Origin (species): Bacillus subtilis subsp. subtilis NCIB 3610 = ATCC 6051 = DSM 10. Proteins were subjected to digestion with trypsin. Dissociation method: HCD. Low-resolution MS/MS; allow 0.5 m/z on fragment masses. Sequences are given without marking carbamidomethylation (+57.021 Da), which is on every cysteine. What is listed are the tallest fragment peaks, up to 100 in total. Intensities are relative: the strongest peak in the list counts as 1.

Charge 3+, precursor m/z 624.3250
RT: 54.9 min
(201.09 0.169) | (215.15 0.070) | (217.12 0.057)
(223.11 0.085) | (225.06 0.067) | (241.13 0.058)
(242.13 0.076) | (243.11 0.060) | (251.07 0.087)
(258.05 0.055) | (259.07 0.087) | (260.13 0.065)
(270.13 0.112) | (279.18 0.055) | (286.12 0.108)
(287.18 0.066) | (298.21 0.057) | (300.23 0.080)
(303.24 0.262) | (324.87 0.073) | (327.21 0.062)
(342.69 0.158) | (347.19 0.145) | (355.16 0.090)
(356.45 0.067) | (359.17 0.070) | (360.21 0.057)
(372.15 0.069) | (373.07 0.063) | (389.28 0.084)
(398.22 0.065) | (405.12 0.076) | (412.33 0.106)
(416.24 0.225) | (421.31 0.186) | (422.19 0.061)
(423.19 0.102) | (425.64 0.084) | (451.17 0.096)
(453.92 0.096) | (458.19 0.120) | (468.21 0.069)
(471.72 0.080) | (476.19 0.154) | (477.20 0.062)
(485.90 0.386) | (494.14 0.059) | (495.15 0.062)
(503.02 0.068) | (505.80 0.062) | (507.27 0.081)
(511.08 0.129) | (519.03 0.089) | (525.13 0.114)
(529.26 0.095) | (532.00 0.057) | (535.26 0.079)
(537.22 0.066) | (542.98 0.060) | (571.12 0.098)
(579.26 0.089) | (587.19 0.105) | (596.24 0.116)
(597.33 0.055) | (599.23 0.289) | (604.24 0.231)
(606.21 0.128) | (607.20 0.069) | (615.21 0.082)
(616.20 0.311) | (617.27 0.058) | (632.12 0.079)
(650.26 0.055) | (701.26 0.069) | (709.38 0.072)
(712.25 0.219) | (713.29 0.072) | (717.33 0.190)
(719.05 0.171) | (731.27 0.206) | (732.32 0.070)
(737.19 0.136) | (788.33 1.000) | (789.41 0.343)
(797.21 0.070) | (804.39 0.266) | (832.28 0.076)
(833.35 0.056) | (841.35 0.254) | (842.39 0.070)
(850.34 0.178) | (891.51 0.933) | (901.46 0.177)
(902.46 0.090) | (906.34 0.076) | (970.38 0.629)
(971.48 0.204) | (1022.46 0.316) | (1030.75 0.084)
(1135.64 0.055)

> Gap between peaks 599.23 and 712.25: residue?
The residue matching the gap of 113.02 is leucine or isoleucine (L/I), residue mass 113.08.

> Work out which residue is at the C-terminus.
It is lysine (K).

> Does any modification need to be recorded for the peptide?
Yes, as follows: oxidation on M1.

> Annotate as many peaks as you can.
303.24 [y3], 416.24 [y4], 529.26 [y5], 616.20 [y6], 731.27 [y7], 788.33 [y8], 901.46 [y9], 451.17 [y9++], 599.23 [b5], 712.25 [b6], 841.35 [b7], 421.31 [b7++], 970.38 [b8], 485.90 [b8++], 286.12 [y3-NH3], 398.22 [y4-H2O], 804.39 [b15-H2O++], 617.27 [y6 isotope], 732.32 [y7 isotope], 789.41 [y8 isotope], 842.39 [b7 isotope], 902.46 [y9 isotope], 971.48 [b8 isotope]

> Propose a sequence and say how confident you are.
M(+15.99)SNHILEELGDSILGVK
Estimated confidence: confident

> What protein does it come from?
Putative peptide biosynthesis protein YydG (yydG, Q45595), residues 155 to 171.